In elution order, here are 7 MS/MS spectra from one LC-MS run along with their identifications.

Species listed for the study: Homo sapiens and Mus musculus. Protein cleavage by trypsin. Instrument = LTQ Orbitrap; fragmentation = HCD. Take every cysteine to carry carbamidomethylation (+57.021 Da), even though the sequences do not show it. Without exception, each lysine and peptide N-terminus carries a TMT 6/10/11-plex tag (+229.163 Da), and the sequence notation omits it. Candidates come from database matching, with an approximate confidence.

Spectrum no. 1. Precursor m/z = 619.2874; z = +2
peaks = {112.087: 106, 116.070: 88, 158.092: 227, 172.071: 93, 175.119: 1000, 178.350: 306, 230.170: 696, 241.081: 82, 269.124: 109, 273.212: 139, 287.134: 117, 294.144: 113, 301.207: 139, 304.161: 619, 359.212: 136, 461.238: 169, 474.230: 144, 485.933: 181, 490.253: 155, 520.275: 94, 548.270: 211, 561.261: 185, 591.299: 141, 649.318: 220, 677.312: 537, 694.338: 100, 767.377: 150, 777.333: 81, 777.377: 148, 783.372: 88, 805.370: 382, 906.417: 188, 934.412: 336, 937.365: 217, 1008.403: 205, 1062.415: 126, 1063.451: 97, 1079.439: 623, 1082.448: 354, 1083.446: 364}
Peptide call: ACSEQEER (prob. 0.99)
Theoretical neutral mass: 1236.5608 Da | Precursor error: -0.4 ppm | Protein's organism: Mus musculus | Neutral mass: 1236.560 Da
Interpreted peaks:
112.087	R-NH3 immonium
158.092	y1-NH3
175.119	y1
230.170	tag ion
273.212	a1
287.134	y2-NH3
301.207	b1
304.161	y2
461.238	b2
520.275	a3
548.270	b3
561.261	y4
649.318	a4
677.312	b4
777.333	y6
777.377	a5
805.370	b5
906.417	a6
934.412	b6
937.365	y7
1063.451	b7

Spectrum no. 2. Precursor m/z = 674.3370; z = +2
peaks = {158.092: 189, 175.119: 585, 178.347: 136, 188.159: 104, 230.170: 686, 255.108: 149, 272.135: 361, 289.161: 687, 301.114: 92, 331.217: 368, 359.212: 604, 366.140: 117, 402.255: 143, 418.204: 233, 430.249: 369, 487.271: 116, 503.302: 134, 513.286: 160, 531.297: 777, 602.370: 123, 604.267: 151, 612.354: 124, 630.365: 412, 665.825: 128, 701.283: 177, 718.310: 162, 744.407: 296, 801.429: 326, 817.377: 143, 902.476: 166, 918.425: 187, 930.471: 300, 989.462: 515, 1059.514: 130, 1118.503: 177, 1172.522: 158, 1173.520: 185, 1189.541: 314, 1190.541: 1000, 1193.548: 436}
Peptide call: EATVNGEENR (prob. 0.99)
Theoretical neutral mass: 1346.6629 Da | Precursor error: -2.6 ppm | Protein's organism: Homo sapiens | Neutral mass: 1346.659 Da
Interpreted peaks:
158.092	y1-NH3
175.119	y1
230.170	tag ion
272.135	y2-NH3
289.161	y2
301.114	internal-NGE
331.217	a1
359.212	b1
402.255	a2
418.204	y3
430.249	b2
503.302	a3
513.286	b3-H2O
531.297	b3
602.370	a4
604.267	y5
612.354	b4-H2O
630.365	b4
665.825	p-NH3++
701.283	y6-NH3
718.310	y6
744.407	b5
801.429	b6
817.377	y7
902.476	a7
918.425	y8
930.471	b7
989.462	y9
1059.514	b8

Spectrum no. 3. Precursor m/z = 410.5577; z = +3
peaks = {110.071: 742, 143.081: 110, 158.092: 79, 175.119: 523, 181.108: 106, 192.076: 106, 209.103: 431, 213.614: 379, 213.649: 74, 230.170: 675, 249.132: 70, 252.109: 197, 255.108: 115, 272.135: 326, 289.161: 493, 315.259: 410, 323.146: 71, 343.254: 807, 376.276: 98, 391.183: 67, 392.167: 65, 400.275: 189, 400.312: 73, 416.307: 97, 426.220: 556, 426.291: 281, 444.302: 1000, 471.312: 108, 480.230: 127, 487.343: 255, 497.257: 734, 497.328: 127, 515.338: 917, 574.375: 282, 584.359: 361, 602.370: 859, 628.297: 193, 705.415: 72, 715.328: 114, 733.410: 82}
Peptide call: ITASMAHNR (prob. 0.99)
Theoretical neutral mass: 1228.6549 Da | Precursor error: -3.0 ppm | Protein's organism: Mus musculus | Neutral mass: 1228.651 Da
Interpreted peaks:
110.071	H immonium
158.092	y1-NH3
175.119	y1
181.108	internal-AH-CO
209.103	internal-AH
213.614	y3++
230.170	tag ion
249.132	y4++
252.109	internal-HN
272.135	y2-NH3
289.161	y2
315.259	a1
323.146	internal-AHN
343.254	b1
416.307	a2
426.220	y3
426.291	b2-H2O
444.302	b2
480.230	y4-NH3
487.343	a3
497.257	y4
497.328	b3-H2O
515.338	b3
574.375	a4
584.359	b4-H2O
602.370	b4
628.297	y5
705.415	a5
715.328	y6
733.410	b5

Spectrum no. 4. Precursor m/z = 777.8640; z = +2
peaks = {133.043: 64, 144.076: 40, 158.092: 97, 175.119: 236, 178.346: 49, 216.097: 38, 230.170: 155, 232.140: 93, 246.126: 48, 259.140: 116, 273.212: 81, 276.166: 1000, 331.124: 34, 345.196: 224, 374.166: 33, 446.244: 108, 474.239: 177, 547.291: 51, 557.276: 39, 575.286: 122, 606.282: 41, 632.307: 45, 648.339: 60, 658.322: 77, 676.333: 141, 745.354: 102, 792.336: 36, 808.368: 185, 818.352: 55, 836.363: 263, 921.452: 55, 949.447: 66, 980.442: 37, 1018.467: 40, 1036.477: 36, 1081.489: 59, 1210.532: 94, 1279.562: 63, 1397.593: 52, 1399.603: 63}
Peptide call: DETTCISQDTR (prob. 0.99)
Theoretical neutral mass: 1553.7194 Da | Precursor error: -3.9 ppm | Protein's organism: Homo sapiens | Neutral mass: 1553.713 Da
Interpreted peaks:
133.043	C(cam) immonium
158.092	y1-NH3
175.119	y1
216.097	internal-SQ
230.170	tag ion
259.140	y2-NH3
276.166	y2
331.124	internal-SQD
345.196	b1
374.166	y3-NH3
446.244	a2
474.239	b2
547.291	a3
557.276	b3-H2O
575.286	b3
606.282	y5
648.339	a4
658.322	b4-H2O
676.333	b4
808.368	a5
818.352	b5-H2O
836.363	b5
921.452	a6
949.447	b6
980.442	y8
1018.467	b7-H2O
1036.477	b7
1081.489	y9
1210.532	y10
1279.562	b9

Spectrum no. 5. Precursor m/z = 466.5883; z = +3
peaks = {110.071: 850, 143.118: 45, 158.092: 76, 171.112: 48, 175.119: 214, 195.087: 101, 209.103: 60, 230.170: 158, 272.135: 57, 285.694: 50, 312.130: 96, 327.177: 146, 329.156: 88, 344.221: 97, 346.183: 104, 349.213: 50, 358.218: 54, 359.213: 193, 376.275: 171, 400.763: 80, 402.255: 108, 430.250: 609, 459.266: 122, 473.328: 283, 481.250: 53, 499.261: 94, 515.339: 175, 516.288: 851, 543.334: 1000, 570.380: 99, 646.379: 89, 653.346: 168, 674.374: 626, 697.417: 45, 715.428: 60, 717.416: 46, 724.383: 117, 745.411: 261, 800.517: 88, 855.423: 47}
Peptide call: EALMAHGLGNR (prob. 0.99)
Theoretical neutral mass: 1396.7448 Da | Precursor error: -1.2 ppm | Protein's organism: Homo sapiens | Neutral mass: 1396.743 Da
Interpreted peaks:
110.071	H immonium
143.118	internal-GL-CO
158.092	y1-NH3
171.112	internal-GL
175.119	y1
195.087	internal-HG
209.103	internal-AH
230.170	tag ion
272.135	y2-NH3
327.177	y6++
329.156	y3-NH3
346.183	y3
359.213	b1
402.255	a2
430.250	b2
459.266	y4
499.261	y5-NH3
515.339	a3
516.288	y5
543.334	b3
646.379	a4
653.346	y6
674.374	b4
717.416	a5
724.383	y7
745.411	b5
855.423	y8

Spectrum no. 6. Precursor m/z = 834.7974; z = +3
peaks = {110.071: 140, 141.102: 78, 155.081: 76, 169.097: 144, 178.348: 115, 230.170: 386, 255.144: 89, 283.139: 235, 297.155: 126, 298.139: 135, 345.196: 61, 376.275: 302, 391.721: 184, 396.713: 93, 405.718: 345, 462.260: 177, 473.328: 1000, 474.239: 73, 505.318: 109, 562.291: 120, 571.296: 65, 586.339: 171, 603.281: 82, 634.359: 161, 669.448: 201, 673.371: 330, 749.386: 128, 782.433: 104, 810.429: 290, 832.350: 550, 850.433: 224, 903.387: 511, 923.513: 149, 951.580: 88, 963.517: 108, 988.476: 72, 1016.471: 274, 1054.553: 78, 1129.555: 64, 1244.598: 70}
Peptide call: NLESHLMSPAEIPGQPVPK (prob. 0.99)
Theoretical neutral mass: 2501.3718 Da | Precursor error: -0.6 ppm | Protein's organism: Homo sapiens | Neutral mass: 2501.370 Da
Interpreted peaks:
110.071	H immonium
141.102	internal-PA-CO
155.081	internal-PG
169.097	internal-PA
230.170	tag ion
283.139	internal-PGQ
298.139	internal-PAE
376.275	y1
396.713	b5-H2O++
405.718	b5++
462.260	b6++
473.328	y2
562.291	b8-H2O++
571.296	b8++
586.339	b3
669.448	y4
673.371	b4
782.433	a5
810.429	b5
923.513	b6
951.580	y7
1054.553	b7

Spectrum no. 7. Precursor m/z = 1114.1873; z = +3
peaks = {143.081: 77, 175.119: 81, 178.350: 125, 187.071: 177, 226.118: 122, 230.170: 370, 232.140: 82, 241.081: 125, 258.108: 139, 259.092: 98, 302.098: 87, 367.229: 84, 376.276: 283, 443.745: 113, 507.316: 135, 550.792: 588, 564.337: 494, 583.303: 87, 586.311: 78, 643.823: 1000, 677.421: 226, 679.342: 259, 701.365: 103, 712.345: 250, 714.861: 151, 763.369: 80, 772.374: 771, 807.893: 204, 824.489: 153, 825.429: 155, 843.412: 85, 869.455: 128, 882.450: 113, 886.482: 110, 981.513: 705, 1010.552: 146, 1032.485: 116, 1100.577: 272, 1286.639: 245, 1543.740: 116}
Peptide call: HSEELGTEEGEVEEMDTLDPQTGLFYR (prob. 0.90)
Theoretical neutral mass: 3339.5292 Da | Precursor error: +3.3 ppm | Neutral mass: 3339.540 Da
Interpreted peaks:
175.119	y1
230.170	tag ion
367.229	b1
583.303	b3
712.345	b4
825.429	b5
882.450	b6
981.513	y8
Further peaks fit a co-eluting peptide: LREEEVDADAADAAAAEEEDGEFLGMK/3 at m/z 1113.87, with y1 376.276, y2 507.316, y3 564.337, y4 677.421, y5 824.489, b5 886.482, y7 1010.552, b7 1100.577, b9 1286.639, b12 1543.740